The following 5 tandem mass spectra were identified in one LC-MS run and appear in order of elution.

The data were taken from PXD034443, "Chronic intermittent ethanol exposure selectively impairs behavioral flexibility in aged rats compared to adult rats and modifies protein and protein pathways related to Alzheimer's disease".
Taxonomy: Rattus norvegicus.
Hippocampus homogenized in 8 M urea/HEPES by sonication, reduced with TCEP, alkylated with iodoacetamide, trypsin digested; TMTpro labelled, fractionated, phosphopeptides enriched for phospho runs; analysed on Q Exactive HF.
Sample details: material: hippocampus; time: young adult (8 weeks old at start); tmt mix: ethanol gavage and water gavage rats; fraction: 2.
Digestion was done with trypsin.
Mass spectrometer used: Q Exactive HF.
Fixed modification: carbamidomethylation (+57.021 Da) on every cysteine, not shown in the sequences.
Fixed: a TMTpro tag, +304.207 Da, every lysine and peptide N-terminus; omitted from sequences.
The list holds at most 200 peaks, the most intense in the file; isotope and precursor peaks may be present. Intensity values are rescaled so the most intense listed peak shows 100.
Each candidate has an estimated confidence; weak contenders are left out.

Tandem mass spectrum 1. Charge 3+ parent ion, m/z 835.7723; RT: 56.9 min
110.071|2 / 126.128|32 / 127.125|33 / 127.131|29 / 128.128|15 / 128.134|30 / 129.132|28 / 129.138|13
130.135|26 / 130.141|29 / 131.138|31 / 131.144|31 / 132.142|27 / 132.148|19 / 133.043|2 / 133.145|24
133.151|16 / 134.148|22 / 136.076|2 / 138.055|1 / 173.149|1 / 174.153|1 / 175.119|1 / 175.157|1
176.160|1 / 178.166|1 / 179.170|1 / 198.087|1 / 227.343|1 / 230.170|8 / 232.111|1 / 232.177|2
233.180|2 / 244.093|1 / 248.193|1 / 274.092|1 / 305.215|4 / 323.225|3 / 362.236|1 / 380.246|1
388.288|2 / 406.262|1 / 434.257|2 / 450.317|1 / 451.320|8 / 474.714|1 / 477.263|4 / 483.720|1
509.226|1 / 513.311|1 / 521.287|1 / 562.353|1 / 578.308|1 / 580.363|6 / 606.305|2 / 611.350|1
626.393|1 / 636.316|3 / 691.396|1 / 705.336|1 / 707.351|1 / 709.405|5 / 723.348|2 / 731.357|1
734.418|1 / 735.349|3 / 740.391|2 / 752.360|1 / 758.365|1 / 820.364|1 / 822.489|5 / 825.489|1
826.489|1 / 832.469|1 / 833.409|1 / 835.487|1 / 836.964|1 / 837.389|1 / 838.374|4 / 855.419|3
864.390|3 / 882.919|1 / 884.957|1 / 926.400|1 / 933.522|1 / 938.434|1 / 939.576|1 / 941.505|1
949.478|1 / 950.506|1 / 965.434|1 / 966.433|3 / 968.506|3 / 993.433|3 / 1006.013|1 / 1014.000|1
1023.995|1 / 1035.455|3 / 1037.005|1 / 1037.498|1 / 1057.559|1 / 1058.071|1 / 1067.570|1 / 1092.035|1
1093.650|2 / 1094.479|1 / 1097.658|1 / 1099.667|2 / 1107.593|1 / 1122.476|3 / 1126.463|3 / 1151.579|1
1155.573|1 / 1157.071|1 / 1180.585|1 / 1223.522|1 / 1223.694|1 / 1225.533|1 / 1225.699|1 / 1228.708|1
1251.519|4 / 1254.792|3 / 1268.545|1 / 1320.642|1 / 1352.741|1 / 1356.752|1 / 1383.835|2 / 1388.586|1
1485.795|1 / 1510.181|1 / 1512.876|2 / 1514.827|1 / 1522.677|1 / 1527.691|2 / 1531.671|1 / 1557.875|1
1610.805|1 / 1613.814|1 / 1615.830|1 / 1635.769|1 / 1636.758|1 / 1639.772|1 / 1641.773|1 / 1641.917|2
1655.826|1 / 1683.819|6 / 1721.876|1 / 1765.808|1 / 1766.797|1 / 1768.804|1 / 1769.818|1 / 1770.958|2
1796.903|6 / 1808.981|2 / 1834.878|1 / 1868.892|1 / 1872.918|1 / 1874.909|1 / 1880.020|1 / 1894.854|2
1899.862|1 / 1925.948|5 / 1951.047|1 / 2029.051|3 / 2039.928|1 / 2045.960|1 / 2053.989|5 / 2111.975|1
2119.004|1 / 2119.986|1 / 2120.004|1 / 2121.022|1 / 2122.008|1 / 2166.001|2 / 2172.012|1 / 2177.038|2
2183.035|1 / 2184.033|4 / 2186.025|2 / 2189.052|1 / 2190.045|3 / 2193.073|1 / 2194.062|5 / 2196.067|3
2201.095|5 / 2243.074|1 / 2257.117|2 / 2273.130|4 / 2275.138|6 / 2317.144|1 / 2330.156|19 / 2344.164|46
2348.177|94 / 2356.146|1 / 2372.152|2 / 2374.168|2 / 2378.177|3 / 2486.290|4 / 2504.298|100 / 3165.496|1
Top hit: GDEEEEEEKLEEK - confident
Explained intensity: 53%
Observed mass: 2504.295 Da
Assignments:
y1 451.320
y2 580.363
y3 709.405
y4 822.489
y5 1254.792
y6 1383.835
y7 1512.876
y8 1641.917
y9 1770.958
y10++ 950.506
y11 2029.051
b1 362.236
b2 477.263
b3 606.305
b4 735.349
b5 864.390
b6 993.433
b7 1122.476
b8 1251.519
b9 1683.819
b10 1796.903
b11 1925.948
y2-H2O 562.353
y3-H2O 691.396
y10-H2O++ 941.505
y11-H2O++ 1006.013
b9-H2O++ 833.409
a3 578.308
a4 707.351
a6 965.434
a7 1094.479
a8 1223.522
a9 1655.826
intact tag 305.215
reporter 126.128
reporter 127.125
reporter 127.131
reporter 128.128
reporter 128.134
reporter 129.132
reporter 129.138
reporter 130.135
reporter 130.141
reporter 131.138
reporter 131.144
reporter 132.142
reporter 132.148
reporter 133.145
reporter 133.151
reporter 134.148

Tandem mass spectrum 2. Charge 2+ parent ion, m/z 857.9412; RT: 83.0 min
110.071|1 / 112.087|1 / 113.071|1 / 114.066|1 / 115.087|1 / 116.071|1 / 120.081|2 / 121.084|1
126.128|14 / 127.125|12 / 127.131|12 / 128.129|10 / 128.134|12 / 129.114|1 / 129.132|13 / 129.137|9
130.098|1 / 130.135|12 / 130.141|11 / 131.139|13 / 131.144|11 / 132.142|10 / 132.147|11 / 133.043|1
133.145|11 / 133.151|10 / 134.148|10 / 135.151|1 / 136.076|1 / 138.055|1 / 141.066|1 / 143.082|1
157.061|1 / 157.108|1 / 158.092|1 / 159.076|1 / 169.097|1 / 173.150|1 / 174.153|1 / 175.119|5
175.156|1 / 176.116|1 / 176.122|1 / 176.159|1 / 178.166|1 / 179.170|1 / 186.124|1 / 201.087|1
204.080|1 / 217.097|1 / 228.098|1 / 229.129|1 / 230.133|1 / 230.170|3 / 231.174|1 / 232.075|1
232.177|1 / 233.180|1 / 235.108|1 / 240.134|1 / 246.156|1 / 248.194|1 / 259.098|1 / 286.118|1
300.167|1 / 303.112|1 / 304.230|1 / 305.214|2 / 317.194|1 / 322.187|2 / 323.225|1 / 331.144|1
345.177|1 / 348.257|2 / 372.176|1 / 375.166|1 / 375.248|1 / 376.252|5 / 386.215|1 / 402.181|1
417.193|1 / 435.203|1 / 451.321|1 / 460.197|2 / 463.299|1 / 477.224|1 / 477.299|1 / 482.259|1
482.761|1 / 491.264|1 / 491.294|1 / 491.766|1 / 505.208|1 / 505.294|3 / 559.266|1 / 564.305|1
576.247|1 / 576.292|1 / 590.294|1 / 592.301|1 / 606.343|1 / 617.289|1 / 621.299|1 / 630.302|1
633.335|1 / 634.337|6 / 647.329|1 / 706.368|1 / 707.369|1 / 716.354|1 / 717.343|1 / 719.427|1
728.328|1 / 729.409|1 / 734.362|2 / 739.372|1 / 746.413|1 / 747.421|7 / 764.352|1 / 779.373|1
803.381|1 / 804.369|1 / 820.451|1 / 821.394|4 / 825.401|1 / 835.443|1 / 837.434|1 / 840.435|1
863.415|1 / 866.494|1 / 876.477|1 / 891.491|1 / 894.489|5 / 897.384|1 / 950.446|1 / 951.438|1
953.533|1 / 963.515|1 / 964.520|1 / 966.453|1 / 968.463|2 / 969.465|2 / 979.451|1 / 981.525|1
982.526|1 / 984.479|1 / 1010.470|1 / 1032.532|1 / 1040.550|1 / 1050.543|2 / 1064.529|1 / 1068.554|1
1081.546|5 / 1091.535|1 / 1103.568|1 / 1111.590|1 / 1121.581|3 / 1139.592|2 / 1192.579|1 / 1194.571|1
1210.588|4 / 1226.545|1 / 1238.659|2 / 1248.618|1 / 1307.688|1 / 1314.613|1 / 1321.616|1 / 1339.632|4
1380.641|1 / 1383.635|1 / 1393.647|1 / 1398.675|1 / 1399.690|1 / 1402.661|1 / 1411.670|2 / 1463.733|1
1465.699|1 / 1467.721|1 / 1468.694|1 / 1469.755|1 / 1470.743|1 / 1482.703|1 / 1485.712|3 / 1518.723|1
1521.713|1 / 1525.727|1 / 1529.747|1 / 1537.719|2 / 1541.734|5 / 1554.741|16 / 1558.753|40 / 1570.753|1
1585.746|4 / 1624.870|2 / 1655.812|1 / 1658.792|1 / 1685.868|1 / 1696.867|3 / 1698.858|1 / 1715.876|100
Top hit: AEELFSSAVCAAR - confident
Explained intensity: 56%
Observed mass: 1713.868 Da
Assignments:
y1 175.119
y2 246.156
y3 317.194
y4 477.224
y5 576.292
y6 647.329
y7 734.362
y8 821.394
y9 968.463
y10 1081.546
y11 1210.588
y12 1339.632
b1 376.252
b2 505.294
b3 634.337
b4 747.421
b5 894.489
b6 981.525
b7 1068.554
b8 1139.592
b9 1238.659
y1-H2O 157.108
y1-NH3 158.092
y2-NH3 229.129
y3-NH3 300.167
y4-NH3 460.197
y5-NH3 559.266
y6-NH3 630.302
y7-H2O 716.354
y8-H2O 803.381
y8-NH3 804.369
y9-H2O 950.446
y9-NH3 951.438
y10-NH3 1064.529
y11-H2O 1192.579
y12-H2O 1321.616
b4-H2O 729.409
b5-H2O 876.477
b6-H2O 963.515
b7-H2O 1050.543
b8-H2O 1121.581
a1 348.257
a2 477.299
a3 606.343
a4 719.427
a5 866.494
a6 953.533
a8 1111.590
int. CAA 303.112
int. AVC 331.144
int. SSAV 345.177
int. EEL 372.176
int. AVCA 402.181
Imm-R-NH3 112.087
Imm-F 120.081
Imm-R 129.114
Imm-C(cam) 133.043
intact tag 305.214
reporter 126.128
reporter 127.125
reporter 127.131
reporter 128.129
reporter 128.134
reporter 129.132
reporter 129.137
reporter 130.135
reporter 130.141
reporter 131.139
reporter 131.144
reporter 132.142
reporter 132.147
reporter 133.145
reporter 133.151
reporter 134.148
reporter 135.151
Imm-F M+1 121.084
y1 M+1 176.122
y2-NH3 M+1 230.133
b6-H2O M+1 964.520
b6 M+1 982.526

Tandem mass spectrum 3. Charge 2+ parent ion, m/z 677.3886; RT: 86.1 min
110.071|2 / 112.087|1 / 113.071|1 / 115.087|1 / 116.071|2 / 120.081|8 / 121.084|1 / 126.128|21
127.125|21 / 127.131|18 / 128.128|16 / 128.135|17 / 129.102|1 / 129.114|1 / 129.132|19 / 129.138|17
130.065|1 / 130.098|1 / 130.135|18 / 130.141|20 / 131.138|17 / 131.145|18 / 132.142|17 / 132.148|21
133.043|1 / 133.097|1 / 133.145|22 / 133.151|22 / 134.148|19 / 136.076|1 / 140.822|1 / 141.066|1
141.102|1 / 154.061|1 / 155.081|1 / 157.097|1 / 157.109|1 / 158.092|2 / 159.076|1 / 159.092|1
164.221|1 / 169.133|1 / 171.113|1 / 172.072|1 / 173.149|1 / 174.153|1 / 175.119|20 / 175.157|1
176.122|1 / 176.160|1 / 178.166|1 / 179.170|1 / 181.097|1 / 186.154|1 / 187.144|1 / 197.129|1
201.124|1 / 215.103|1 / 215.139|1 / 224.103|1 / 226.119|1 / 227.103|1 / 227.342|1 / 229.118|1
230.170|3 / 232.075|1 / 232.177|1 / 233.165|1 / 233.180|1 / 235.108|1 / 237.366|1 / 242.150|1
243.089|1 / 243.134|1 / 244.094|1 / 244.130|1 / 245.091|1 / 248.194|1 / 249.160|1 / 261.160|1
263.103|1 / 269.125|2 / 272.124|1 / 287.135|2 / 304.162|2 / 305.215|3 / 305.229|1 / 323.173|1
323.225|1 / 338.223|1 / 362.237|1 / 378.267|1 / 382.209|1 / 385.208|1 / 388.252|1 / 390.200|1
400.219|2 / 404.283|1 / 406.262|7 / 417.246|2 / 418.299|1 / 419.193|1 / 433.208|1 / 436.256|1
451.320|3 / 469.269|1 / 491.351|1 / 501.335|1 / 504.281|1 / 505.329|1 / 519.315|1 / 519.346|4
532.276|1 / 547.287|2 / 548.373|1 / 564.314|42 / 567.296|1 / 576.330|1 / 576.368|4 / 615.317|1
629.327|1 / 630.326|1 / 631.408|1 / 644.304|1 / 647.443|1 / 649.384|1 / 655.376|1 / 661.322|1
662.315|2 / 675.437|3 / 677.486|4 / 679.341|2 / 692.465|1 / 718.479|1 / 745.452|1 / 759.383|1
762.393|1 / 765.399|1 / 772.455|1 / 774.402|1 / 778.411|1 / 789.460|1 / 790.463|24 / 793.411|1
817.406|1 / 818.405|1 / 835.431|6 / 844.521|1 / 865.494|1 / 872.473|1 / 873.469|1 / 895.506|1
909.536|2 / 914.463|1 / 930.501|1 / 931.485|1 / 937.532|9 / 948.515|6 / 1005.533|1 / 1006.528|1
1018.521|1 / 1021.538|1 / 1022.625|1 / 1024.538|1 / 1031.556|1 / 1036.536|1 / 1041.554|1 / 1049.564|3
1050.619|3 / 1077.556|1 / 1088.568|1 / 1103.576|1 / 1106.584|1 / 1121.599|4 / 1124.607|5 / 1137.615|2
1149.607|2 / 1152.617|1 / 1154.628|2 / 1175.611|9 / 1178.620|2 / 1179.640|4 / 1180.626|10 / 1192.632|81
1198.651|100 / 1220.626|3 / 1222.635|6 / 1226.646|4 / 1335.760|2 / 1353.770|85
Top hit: TIGVDFLER - confident
Explained intensity: 65%
Observed mass: 1352.763 Da
Assignments:
y1 175.119
y2 304.162
y3 417.246
y4 564.314
y5 679.341
y6 778.411
y7 835.431
y8 948.515
b1 406.262
b2 519.346
b3 576.368
b4 675.437
b5 790.463
b6 937.532
b7 1050.619
y1-H2O 157.109
y1-NH3 158.092
y2-NH3 287.135
y3-NH3 400.219
y4-NH3 547.287
y5-NH3 662.315
y7-NH3 818.405
y8-H2O 930.501
y8-NH3 931.485
b2-H2O 501.335
b5-H2O 772.455
a1 378.267
a2 491.351
a3 548.373
a4 647.443
a6 909.536
a7 1022.625
precursor 1353.770
int. GVD 272.124
int. IGVD 385.208
int. FLE 390.200
int. GVDF 419.193
Imm-R-NH3 112.087
Imm-F 120.081
Imm-R 129.114
intact tag 305.215
reporter 126.128
reporter 127.125
reporter 127.131
reporter 128.128
reporter 128.135
reporter 129.132
reporter 129.138
reporter 130.135
reporter 130.141
reporter 131.138
reporter 131.145
reporter 132.142
reporter 132.148
reporter 133.145
reporter 133.151
reporter 134.148
Imm-F M+1 121.084
y1 M+1 176.122

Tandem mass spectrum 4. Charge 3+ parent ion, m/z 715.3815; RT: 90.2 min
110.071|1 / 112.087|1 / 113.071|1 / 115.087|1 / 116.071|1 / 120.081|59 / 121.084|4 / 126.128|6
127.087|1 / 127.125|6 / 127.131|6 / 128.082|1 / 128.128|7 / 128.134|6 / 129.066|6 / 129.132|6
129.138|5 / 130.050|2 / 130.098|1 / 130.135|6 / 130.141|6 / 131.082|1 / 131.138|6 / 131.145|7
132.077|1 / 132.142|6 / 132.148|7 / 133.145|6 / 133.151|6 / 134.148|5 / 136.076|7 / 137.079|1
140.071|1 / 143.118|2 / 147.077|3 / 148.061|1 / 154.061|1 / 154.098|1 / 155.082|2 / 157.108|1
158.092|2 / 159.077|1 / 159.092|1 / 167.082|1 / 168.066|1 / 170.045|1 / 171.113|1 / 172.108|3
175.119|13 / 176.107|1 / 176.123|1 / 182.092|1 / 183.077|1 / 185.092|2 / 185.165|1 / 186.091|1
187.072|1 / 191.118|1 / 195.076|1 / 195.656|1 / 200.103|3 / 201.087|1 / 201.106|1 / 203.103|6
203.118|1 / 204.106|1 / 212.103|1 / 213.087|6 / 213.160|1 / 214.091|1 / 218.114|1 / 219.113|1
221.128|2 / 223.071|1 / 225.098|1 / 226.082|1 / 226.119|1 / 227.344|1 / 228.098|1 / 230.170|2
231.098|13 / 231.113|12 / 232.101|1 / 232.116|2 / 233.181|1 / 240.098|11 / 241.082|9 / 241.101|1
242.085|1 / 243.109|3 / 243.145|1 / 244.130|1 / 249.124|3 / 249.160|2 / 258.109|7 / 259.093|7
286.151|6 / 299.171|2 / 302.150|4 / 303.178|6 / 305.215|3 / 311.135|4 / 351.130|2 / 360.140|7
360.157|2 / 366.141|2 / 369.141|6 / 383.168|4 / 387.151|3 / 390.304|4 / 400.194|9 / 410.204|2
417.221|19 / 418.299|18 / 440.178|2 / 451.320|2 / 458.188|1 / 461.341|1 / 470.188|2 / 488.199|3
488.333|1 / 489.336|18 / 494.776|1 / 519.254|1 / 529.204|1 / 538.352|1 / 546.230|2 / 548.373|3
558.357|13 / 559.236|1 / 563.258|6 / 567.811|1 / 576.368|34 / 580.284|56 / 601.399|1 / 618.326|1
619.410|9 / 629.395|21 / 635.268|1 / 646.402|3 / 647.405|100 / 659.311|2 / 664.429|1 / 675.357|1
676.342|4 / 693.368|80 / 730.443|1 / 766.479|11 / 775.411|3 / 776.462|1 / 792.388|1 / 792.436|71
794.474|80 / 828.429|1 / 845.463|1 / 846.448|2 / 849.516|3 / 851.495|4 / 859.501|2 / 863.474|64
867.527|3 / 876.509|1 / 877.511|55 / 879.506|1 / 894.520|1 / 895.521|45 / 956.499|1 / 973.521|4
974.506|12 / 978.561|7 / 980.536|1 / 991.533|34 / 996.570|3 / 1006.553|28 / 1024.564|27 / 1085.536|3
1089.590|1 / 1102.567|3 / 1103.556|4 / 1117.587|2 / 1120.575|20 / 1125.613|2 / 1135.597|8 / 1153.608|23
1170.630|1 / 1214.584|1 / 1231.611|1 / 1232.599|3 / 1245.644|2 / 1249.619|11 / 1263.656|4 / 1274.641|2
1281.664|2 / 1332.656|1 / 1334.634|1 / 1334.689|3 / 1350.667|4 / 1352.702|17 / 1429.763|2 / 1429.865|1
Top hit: LASAFTEEQAVLYNQR - confident
Explained intensity: 91%
Observed mass: 2143.123 Da
Assignments:
y1 175.119
y2 303.178
y3 417.221
y4 580.284
y5 693.368
y6 792.436
y7 863.474
y8 991.533
y9 1120.575
y10 1249.619
y11 1350.667
b1 418.299
b2 489.336
b3 576.368
b4 647.405
b5 794.474
b6 895.521
b7 1024.564
b8 1153.608
b9 1281.664
b10 1352.702
y1-H2O 157.108
y1-NH3 158.092
y2-NH3 286.151
y3-NH3 400.194
y4-NH3 563.258
y5-NH3 676.342
y6-NH3 775.411
y7-NH3 846.448
y8-NH3 974.506
y9-H2O 1102.567
y9-NH3 1103.556
y10-H2O 1231.611
y10-NH3 1232.599
y11-H2O 1332.656
b3-H2O 558.357
b4-H2O 629.395
b5-H2O 776.462
b6-H2O 877.511
b7-H2O 1006.553
b8-H2O 1135.597
b9-H2O 1263.656
b10-H2O 1334.689
a1 390.304
a2 461.341
a3 548.373
a4 619.410
a5 766.479
a6 867.527
a7 996.570
a8 1125.613
int. AS-CO 131.082
int. AV-CO 143.118
int. AS 159.077
int. AV 171.113
int. QA-CO 172.108
int. VL-CO 185.165
int. AF-CO 191.118
int. QA 200.103
int. TE-CO 203.103
int. TE-H2O 213.087
int. VL 213.160
int. AF 219.113
int. FT-CO 221.128
int. TE 231.098
int. FT-H2O 231.113
int. EQ-H2O 240.098
int. EE-H2O 241.082
int. NQ 243.109
int. FT 249.124
int. EQ 258.109
int. EE 259.093
int. QAV 299.171
int. TEE 360.140
int. EEQ-H2O 369.141
int. EEQ 387.151
int. EEQA 458.188
int. TEEQ 488.199
int. LYNQ 519.254
Imm-R-NH3 112.087
Imm-F 120.081
Imm-Y 136.076
intact tag 305.215
reporter 126.128
reporter 127.125
reporter 127.131
reporter 128.128
reporter 128.134
reporter 129.132
reporter 129.138
reporter 130.135
reporter 130.141
reporter 131.138
reporter 131.145
reporter 132.142
reporter 132.148
reporter 133.145
reporter 133.151
reporter 134.148
Imm-F M+1 121.084
Imm-Y M+1 137.079
y1 M+1 176.123
int. QA M+1 201.106
int. TE-CO M+1 204.106
int. TE-H2O M+1 214.091
int. TE M+1 232.101
int. FT-H2O M+1 232.116
int. EQ-H2O M+1 241.101
int. EE-H2O M+1 242.085

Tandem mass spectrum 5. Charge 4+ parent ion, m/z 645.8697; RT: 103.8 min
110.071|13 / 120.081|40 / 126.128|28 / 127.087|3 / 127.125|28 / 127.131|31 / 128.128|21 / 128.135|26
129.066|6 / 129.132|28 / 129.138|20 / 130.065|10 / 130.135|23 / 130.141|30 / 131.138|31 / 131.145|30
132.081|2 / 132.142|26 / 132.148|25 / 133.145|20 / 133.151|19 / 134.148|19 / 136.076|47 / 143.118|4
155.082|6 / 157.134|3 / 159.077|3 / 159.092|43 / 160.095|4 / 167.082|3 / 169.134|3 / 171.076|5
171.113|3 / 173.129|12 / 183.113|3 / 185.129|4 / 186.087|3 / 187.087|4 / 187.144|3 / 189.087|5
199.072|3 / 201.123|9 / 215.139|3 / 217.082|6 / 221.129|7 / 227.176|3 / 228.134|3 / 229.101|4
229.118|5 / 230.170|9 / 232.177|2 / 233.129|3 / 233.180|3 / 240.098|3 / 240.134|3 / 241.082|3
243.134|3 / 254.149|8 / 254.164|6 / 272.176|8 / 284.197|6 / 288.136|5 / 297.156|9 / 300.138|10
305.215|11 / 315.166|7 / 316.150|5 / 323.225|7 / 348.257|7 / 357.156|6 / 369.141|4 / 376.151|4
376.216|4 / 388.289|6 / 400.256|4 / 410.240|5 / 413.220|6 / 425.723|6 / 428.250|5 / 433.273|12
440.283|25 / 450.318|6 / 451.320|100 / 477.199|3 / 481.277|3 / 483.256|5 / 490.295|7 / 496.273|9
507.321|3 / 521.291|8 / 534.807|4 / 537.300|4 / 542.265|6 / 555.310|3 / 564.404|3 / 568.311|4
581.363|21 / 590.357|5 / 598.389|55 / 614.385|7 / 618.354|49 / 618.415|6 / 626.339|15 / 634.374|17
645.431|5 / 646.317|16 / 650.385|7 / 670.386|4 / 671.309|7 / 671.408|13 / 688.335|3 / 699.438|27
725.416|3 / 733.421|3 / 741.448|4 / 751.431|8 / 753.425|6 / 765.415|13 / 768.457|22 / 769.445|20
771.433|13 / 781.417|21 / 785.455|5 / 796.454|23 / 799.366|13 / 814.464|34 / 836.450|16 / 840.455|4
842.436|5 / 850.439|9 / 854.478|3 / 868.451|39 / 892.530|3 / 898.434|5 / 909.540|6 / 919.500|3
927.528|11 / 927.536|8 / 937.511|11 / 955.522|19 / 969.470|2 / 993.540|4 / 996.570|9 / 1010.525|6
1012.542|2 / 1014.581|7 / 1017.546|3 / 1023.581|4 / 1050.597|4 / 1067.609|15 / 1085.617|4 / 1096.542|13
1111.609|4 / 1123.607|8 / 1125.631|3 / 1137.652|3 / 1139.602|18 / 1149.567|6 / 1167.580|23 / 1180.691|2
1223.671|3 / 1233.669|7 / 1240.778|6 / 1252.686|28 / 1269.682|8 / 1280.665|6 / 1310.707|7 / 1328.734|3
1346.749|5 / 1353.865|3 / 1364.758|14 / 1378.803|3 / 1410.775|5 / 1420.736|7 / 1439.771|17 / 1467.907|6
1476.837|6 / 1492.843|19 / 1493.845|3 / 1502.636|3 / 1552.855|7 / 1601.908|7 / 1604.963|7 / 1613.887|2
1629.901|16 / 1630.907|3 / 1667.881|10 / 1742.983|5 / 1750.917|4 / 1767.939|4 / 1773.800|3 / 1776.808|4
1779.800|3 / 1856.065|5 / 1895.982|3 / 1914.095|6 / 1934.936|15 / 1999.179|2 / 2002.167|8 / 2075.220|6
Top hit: LYSTWIGGSILASLDTFK - confident
Explained intensity: 47%
Observed mass: 2579.450 Da
Assignments:
y1 451.320
y2 598.389
y3 699.438
y4 814.464
y6 1014.581
y7 1085.617
b2 581.363
b4 769.445
b5 955.522
b7 1125.631
b9 1269.682
y4-H2O 796.454
y5-H2O 909.540
y6-H2O 996.570
y7-H2O 1067.609
y8-H2O 1180.691
b3-H2O 650.385
b4-H2O 751.431
b5-H2O 937.511
b6-H2O 1050.597
b10-H2O 1364.758
a4 741.448
a5 927.528
int. IGG 228.134
int. IGGS 315.166
int. SLD 316.150
Imm-F 120.081
Imm-Y 136.076
Imm-W 159.092
intact tag 305.215
reporter 126.128
reporter 127.125
reporter 127.131
reporter 128.128
reporter 128.135
reporter 129.132
reporter 129.138
reporter 130.135
reporter 130.141
reporter 131.138
reporter 131.145
reporter 132.142
reporter 132.148
reporter 133.145
reporter 133.151
reporter 134.148
Imm-W M+1 160.095